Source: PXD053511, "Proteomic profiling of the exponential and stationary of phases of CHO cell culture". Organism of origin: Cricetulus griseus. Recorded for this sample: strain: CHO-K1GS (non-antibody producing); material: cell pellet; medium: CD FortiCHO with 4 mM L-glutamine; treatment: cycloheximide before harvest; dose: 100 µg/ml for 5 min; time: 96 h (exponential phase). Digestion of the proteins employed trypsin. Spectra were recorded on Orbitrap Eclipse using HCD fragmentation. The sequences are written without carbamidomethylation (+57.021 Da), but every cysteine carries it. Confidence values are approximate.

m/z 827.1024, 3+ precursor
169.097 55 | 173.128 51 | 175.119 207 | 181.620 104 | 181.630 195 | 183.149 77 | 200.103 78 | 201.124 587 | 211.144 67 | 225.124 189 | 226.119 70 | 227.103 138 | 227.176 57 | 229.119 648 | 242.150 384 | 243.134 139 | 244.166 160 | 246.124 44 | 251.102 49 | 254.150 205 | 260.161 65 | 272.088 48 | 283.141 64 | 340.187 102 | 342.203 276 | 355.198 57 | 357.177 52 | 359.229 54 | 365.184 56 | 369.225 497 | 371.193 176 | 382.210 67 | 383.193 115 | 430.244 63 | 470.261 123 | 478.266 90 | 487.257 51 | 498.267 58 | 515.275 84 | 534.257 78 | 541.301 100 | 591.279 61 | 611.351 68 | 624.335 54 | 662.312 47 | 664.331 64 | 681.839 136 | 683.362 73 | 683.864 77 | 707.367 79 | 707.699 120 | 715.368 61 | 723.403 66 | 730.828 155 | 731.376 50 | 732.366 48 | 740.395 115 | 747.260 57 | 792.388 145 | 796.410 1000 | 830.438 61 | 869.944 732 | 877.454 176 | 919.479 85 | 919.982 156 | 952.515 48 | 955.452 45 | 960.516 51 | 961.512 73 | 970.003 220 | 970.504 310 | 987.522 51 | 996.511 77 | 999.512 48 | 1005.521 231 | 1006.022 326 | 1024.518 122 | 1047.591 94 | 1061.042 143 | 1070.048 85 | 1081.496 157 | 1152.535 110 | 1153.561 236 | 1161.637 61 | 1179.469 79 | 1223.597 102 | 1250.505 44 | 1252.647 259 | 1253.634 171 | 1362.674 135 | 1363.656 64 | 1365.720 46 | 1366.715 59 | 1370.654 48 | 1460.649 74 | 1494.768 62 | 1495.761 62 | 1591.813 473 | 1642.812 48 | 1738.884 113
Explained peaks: 175.119 -> y(1) | 369.225 -> y(3) | 498.267 -> y(4) | 611.351 -> y(5) | 740.395 -> y(6) | 877.454 -> y(7) | 1024.518 -> y(8) | 1153.561 -> y(9) | 1365.720 -> y(11) | 683.362 -> y(11)^2 | 1494.768 -> y(12) | 1591.813 -> y(13) | 796.410 -> y(13)^2 | 1738.884 -> y(14) | 869.944 -> y(14)^2 | 919.479 -> y(15)^2 | 970.003 -> y(16)^2 | 1005.521 -> y(17)^2 | 229.119 -> b(2) | 342.203 -> b(3) | 470.261 -> b(4) | 541.301 -> b(5) | 996.511 -> y(17)-18^2 | 1061.042 -> y(18)-17^2 | 624.335 -> b(6)-18 | 723.403 -> b(7)-18 | 201.124 -> a(2) | 200.103 -> QA internal | 225.124 -> EI-18 internal | 227.103 -> PE internal | 227.176 -> LL internal | 242.150 -> LQ internal | 243.134 -> EI internal | 340.187 -> PEI internal | 487.257 -> FPEI internal | 715.368 -> PEIVEF internal | 683.864 -> y(11)^2 13C | 919.982 -> y(15)^2 13C | 970.504 -> y(16)^2 13C | 1006.022 -> y(17)^2 13C | 1366.715 -> y(11) 13C | 1495.761 -> y(12) 13C
Candidate peptides:
1. DLLQATVFPEIVEFHELEPPR, 99%
Modified residues: none | Calculated mass: 2478.2795 Da | Share of listed intensity explained: 64% | Protein: Bridge-like lipid transfer protein family member 2 (LOC100761624, A0A8C2LIJ5) | Species: Cricetulus griseus | Measured neutral mass: 2478.285 Da